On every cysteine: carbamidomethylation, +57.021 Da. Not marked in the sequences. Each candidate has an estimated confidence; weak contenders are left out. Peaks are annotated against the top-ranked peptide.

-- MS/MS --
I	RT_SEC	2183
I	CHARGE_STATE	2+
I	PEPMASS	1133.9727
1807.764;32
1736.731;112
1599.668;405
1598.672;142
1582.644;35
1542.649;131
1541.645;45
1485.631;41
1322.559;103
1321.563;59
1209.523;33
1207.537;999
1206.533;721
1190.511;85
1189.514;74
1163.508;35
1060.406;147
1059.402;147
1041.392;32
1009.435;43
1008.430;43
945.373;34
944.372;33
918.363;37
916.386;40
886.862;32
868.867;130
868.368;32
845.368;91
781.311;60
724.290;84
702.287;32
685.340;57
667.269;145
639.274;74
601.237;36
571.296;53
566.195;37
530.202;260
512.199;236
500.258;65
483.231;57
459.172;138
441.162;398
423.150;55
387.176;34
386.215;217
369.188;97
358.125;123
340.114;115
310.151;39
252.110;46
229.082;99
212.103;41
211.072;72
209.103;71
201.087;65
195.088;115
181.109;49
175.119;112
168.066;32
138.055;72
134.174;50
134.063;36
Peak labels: no assignments
Hits: no confident match
Observed mass: 2265.931 Da

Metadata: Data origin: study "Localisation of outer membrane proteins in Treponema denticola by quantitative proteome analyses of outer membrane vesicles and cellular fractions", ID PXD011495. Sample origin: Treponema denticola ATCC 35405. The sample: strain: ATCC 35405. Digestion was done with trypsin. Tandem mass spectra were obtained on Q Exactive by means of HCD fragmentation.